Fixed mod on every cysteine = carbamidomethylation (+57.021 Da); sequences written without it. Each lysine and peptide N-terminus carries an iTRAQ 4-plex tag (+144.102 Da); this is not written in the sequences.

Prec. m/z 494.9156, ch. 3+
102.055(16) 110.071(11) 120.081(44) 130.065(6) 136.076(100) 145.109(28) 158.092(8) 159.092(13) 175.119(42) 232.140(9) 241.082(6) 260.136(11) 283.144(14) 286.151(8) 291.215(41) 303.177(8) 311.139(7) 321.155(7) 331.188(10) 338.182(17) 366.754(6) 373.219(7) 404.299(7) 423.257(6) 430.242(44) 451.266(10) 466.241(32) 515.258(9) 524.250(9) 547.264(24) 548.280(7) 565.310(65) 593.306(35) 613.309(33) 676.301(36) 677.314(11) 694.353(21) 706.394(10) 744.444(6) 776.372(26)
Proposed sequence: WSEEIENLYR
Conf.: 0.99
Theoretical neutral mass: 1481.7272 Da
Precursor error: -1.5 ppm
Bonds covered: 8 of 9
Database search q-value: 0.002
Organism: Mus musculus
Residues the ladder does not order: S2-E3
Marked peaks:
102.055(16)(Imm-E) 110.071(11)(unknown) 120.081(44)(unknown) 130.065(6)(unknown) 136.076(100)(Imm-Y) 145.109(28)(tag ion) 158.092(8)(y1-NH3) 159.092(13)(Imm-W) 175.119(42)(y1) 232.140(9)(unknown) 241.082(6)(unknown) 260.136(11)(unknown) 283.144(14)(unknown) 286.151(8)(unknown) 291.215(41)(unknown) 303.177(8)(unknown) 311.139(7)(unknown) 321.155(7)(y2-NH3) 331.188(10)(b1) 338.182(17)(y2) 366.754(6)(unknown) 373.219(7)(unknown) 404.299(7)(unknown) 423.257(6)(unknown) 430.242(44)(unknown) 451.266(10)(y3) 466.241(32)(unknown) 515.258(9)(unknown) 524.250(9)(unknown) 547.264(24)(b3) 548.280(7)(y4-NH3) 565.310(65)(y4) 593.306(35)(unknown) 613.309(33)(unknown) 676.301(36)(b4) 677.314(11)(unknown) 694.353(21)(y5) 706.394(10)(unknown) 744.444(6)(unknown) 776.372(26)(unknown)

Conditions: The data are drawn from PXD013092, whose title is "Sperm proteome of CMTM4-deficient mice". The biological source of the sample is Mus musculus. Experimental condition: material: sperm; itraq mix: Cmtm4 knockout and wild type. Protease for the digest: trypsin. Instrument | Q Exactive.